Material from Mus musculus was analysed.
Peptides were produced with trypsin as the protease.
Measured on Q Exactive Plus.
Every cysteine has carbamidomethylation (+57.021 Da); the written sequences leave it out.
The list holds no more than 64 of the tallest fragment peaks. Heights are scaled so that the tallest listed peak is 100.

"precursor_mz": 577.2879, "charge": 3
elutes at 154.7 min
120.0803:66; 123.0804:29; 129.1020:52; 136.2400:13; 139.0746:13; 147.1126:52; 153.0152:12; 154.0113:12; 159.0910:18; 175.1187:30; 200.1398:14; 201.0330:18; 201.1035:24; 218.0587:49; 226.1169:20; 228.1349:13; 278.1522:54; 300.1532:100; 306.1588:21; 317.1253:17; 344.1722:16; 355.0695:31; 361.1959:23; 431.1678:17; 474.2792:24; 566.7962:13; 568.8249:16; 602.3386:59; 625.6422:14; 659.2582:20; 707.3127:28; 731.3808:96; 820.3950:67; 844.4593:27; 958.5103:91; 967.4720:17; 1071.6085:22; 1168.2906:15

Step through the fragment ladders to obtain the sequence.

A precursor at m/z 577.2879 with charge 3+ means a neutral mass of 1728.842 Da.

The y series is read from the C-terminus and starts from water plus a proton (19.018):
y1 175.1187: +156.1009 = R
y2 361.1959: +186.0772 = W
y3 474.2792: +113.0833 = L/I
y4 602.3386: +128.0594 = Q
y5 731.3808: +129.0422 = E
y6 844.4593: +113.0785 = L/I
y7 958.5103: +114.0510 = N
Remainder from the last y ion to MH+: 771.34 = a stretch that the mass alone does not identify

Take a proton (1.007) as the start and read the b series from the N-terminus:
b2 218.0587: +217.0514 = a gap consistent with C(+57.02) + G
b3 317.1253: +99.0666 = V
b4 431.1678: +114.0425 = N
b6 659.2582: +228.0904 = a gap consistent with M + P, or N + N

b 659.2582 plus y 958.5103 differs from the neutral mass plus two protons by 113.09 = L/I

Putting the steps together: [217.0514]VN[228.0904]LNLEQLWR. This is not a full sequence. Read L as L or I.

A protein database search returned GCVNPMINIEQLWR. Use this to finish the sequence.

- GC(cam): calculated 217.052, observed 217.0514
- PM: calculated 228.093, observed 228.0904
Its calculated mass is 1728.844 Da, and the precursor gives 1728.842.

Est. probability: 0.99
Labelled peaks: 731.3808 (y5) | 958.5103 (y7) | 602.3386 (y4) | 218.0587 (b2) | 175.1187 (y1) | 844.4593 (y6) | 474.2792 (y3) | 361.1959 (y2) | 659.2582 (b6) | 159.0910 (W immonium) | 317.1253 (b3) | 431.1678 (b4) | 344.1722 (y2-NH3) | 200.1398 (int(IN-CO)) | 228.1349 (int(IN))